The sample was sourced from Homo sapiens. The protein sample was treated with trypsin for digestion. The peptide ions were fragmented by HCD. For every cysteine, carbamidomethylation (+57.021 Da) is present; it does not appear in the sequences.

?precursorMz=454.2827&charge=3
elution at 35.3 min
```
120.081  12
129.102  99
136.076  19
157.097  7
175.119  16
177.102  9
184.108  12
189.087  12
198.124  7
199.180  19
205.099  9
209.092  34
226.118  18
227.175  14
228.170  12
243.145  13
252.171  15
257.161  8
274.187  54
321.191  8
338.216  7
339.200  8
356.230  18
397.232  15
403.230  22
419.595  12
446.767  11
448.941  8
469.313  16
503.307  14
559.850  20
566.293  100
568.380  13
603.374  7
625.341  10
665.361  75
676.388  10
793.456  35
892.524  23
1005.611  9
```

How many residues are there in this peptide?
Peptide length = 11 residues.

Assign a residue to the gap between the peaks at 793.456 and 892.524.
The gap equals 99.068 and corresponds to valine (V), which has a residue mass of 99.068.

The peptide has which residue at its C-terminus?
Arginine, i.e. R.

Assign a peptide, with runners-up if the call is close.
NKLIVKVYEVR (prob. 99%)

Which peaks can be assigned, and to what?
566.293 = y4, 665.361 = y5, 274.187 = y2, 793.456 = y6, 892.524 = y7, 403.230 = y3, 559.850 = y9(2+), 199.180 = internal LI-CO, 136.076 = immonium Y, 226.118 = b2-NH3, 356.230 = b3, 175.119 = y1, 469.313 = b4, 397.232 = y6(2+), 227.175 = internal LI, 503.307 = y8(2+), 568.380 = b5, 243.145 = b2, 228.170 = internal VK, 446.767 = y7(2+), 1005.611 = y8, 339.200 = b3-NH3, 257.161 = y2-NH3, 338.216 = b3-H2O

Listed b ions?
b2, b3, b4 and b5.

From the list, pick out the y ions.
y1, y2, y3, y4, y5, y6, y7, y8 and y9.